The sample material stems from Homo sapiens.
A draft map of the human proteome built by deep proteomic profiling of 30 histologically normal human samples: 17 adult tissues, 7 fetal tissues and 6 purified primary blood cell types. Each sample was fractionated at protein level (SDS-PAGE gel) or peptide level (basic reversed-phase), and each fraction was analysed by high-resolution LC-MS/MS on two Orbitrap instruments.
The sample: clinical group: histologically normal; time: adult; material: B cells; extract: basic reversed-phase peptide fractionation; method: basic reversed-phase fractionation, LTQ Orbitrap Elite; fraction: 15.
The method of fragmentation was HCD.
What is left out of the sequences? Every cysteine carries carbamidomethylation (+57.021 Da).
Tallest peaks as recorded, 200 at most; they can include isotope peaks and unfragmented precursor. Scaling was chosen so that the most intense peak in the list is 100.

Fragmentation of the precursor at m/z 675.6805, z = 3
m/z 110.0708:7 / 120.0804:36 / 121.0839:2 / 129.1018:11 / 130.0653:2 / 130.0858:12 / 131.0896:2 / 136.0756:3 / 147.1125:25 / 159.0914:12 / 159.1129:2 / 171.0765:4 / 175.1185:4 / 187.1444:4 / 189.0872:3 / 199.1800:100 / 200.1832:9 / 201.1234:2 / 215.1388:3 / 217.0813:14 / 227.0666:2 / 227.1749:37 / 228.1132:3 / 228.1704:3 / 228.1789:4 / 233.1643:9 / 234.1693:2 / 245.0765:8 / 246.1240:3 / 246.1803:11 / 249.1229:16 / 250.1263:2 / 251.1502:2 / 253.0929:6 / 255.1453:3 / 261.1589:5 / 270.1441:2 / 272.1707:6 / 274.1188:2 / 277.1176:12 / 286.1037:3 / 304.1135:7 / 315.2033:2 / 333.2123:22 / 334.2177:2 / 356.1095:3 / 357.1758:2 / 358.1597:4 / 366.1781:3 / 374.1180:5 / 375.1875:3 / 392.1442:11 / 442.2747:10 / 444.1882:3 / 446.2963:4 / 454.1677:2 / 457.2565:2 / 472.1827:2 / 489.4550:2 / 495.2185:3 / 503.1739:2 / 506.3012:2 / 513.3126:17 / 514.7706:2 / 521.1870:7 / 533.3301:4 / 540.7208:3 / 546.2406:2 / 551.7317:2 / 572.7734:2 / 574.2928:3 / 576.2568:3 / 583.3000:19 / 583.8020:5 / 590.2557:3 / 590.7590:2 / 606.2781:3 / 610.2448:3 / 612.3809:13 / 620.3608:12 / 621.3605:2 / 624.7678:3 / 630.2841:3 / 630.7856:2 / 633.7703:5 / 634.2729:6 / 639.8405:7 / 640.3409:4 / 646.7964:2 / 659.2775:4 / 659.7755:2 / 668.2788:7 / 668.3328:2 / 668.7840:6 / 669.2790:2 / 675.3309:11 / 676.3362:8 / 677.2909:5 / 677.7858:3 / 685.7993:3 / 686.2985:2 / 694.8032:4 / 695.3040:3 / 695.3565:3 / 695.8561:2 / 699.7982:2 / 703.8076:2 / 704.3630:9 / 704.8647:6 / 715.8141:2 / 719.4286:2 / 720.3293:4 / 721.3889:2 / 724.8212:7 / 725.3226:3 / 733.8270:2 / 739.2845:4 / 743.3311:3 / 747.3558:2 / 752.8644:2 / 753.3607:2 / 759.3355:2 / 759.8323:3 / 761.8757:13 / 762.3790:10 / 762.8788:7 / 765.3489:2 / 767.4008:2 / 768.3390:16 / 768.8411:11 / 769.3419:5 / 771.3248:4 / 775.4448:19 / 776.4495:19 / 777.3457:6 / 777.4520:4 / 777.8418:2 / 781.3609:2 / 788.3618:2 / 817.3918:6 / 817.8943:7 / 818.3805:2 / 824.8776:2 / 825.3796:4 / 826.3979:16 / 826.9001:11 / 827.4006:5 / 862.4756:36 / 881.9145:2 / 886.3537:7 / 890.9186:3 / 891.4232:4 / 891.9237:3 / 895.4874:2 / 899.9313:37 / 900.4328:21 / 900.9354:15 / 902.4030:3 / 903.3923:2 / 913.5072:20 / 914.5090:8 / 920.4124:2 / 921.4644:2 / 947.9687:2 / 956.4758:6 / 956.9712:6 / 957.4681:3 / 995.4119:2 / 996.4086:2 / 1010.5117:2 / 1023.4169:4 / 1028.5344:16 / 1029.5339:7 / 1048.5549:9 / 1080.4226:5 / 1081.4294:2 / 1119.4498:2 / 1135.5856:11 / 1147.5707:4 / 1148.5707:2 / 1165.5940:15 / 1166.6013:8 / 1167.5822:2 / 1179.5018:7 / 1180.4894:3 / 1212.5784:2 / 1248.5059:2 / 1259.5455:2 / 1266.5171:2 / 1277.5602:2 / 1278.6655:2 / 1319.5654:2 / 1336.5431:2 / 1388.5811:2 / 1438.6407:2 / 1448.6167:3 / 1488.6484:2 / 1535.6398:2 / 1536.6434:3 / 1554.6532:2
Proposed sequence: LLFEDELHDHGVSSLSVK, probability 0.99
Formula: C90H141N23O30 | Mass error: -0.9 ppm | Share of listed intensity explained: 60% | Cleavages seen: 16 of 17 | Precursor neutral mass: 2024.020 Da | Order taken from the database: H10-G11
Explained peaks:
immonium H 110.0708
immonium F 120.0804
immonium F M+1 121.0839
y1-H2O 129.1018
y1-NH3 130.0858
y1-NH3 M+1 131.0896
y1 147.1125
a2 199.1800
a2 M+1 200.1832
int(SL) 201.1234
y4-NH3++ 215.1388
int(ED-CO) 217.0813
int(ED-H2O) 227.0666
b2 227.1749
y2-H2O 228.1704
b2 M+1 228.1789
int(LF-CO) 233.1643
int(LF-CO) M+1 234.1693
int(ED) 245.0765
y2 246.1803
int(FE-CO) 249.1229
int(FE-CO) M+1 250.1263
int(LH) 251.1502
int(HD) 253.0929
int(LF) 261.1589
int(FE) 277.1176
y3-H2O 315.2033
y3 333.2123
y3 M+1 334.2177
int(EDE-H2O) 356.1095
int(DEL) 358.1597
int(LHD) 366.1781
int(EDE) 374.1180
int(SSLS) 375.1875
int(FED) 392.1442
y4 446.2963
y9++ 457.2565
int(DELH) 495.2185
y10++ 514.7706
int(FEDE) 521.1870
y5 533.3301
y11-H2O++ 574.2928
y11++ 583.3000
y11++ M+1 583.8020
y6 620.3608
y6 M+1 621.3605
y12++ 639.8405
y12++ M+1 640.3409
y13-H2O++ 695.3565
y13-H2O++ M+1 695.8561
y13++ 704.3630
y13++ M+1 704.8647
y7 719.4286
b6 747.3558
y14-H2O++ 752.8644
y14-NH3++ 753.3607
y14++ 761.8757
y14++ M+1 762.3790
y14++ M+2 762.8788
b14-H2O++ 781.3609
y15-H2O++ 817.3918
y15-H2O++ M+1 817.8943
y15++ 826.3979
y15++ M+1 826.9001
y15++ M+2 827.4006
y16-H2O++ 890.9186
y16-NH3++ 891.4232
y16-NH3++ M+1 891.9237
y16++ 899.9313
y16++ M+1 900.4328
y16++ M+2 900.9354
y9 913.5072
y9 M+1 914.5090
y17-NH3++ 947.9687
y17++ 956.4758
y17++ M+1 956.9712
y17++ M+2 957.4681
y10 1028.5344
y10 M+1 1029.5339
y11 1165.5940
y11 M+1 1166.6013
y12 1278.6655